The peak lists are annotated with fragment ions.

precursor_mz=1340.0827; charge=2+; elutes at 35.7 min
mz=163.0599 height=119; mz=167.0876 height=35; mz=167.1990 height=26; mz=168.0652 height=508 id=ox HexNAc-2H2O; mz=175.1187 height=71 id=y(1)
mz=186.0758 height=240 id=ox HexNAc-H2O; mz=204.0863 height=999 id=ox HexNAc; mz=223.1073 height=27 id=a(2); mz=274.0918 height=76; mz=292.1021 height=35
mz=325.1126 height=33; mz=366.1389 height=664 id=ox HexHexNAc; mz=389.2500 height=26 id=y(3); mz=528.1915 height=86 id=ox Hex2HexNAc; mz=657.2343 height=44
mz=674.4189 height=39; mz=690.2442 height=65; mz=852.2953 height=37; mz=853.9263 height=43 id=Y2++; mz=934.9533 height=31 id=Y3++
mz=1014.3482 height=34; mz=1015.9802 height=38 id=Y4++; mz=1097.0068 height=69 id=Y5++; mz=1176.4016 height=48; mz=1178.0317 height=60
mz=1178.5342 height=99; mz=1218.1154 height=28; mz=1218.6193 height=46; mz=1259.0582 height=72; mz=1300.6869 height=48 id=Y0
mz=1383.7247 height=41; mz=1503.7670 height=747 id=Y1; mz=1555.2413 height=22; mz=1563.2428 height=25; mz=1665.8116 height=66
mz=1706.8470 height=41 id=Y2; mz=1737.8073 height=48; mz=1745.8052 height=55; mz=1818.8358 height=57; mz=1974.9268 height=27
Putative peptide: SYFSSLNLTIR with an N-glycan of about 1378 Da, composition not settled [probable, 90%]
Observed mass: 2678.151 Da

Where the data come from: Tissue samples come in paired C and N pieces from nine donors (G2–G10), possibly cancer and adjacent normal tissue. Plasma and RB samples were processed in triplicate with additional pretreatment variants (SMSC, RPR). Proteins digested either in solution (ISD) or by protein aggregation capture (PAC); optional plasma pretreatments coded SMSC and RPR; LC-MS/MS proteomics. The protease here was trypsin. Precursors were fragmented using HCD.